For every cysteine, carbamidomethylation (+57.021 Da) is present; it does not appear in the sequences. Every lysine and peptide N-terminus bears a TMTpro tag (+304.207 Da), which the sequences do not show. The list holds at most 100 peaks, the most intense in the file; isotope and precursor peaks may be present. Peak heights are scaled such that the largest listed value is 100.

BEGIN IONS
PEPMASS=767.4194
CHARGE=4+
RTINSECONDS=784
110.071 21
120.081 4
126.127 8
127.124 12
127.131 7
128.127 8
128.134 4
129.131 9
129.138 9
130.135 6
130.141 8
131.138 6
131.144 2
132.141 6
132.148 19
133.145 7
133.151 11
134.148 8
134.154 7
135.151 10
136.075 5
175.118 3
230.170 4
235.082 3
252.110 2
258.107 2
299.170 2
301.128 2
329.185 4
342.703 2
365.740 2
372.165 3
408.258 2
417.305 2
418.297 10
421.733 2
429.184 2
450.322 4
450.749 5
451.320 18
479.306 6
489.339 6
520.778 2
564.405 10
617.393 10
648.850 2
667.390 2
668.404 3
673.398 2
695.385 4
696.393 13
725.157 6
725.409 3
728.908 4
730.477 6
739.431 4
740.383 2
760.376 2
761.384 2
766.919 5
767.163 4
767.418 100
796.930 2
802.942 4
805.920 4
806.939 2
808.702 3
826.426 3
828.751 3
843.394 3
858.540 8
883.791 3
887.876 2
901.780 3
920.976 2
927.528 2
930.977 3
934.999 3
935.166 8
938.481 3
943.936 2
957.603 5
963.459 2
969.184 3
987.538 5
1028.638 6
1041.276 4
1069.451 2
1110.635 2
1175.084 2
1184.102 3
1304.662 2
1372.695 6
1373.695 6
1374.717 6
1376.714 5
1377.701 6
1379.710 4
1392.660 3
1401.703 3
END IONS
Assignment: LAQLQVAYHQLFQEYDNHIK
Confidence: 0.99
Theoretical neutral mass: 3065.6584 Da | Precursor mass error: -3.2 ppm | Explained intensity: 66% | Bonds covered: 13 of 19 | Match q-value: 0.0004 | Protein match: NF-kappa-B essential modulator (IKBKG, Q9Y6K9) | Species: Homo sapiens
Ions assigned: imm. H (110.071); imm. F (120.081); reporter (126.127); reporter (127.124); reporter (127.131); reporter (128.127); reporter (128.134); reporter (129.131); reporter (129.138); reporter (130.135); reporter (130.141); reporter (131.138); reporter (131.144); reporter (132.141); reporter (132.148); reporter (133.145); reporter (133.151); reporter (134.148); reporter (134.154); reporter (135.151); imm. Y (136.075); int QVA (299.170); int AYH (372.165); y4²⁺ (408.258); b1 (418.297); int YHQ (429.184); y1 (451.320); b2 (489.339); y2 (564.405); b3 (617.393); b10²⁺ (728.908); b4 (730.477); y9-H2O²⁺ (740.383); precursor⁴⁺ (767.418); y10-H2O²⁺ (796.930); y10²⁺ (805.920); b5 (858.540); y19³⁺ (883.791); y12²⁺ (938.481); b6 (957.603); b14²⁺ (987.538); b7 (1028.638); b17-NH3²⁺ (1175.084)

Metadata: Biological source: Homo sapiens. Sample conditions: run type: fraction series; material: spinal cord tissue; extract: high-pH reversed-phase peptide fraction; fraction: 23. Digestion was done with trypsin. For these measurements the instrument was Orbitrap Astral and fragmentation was done by HCD.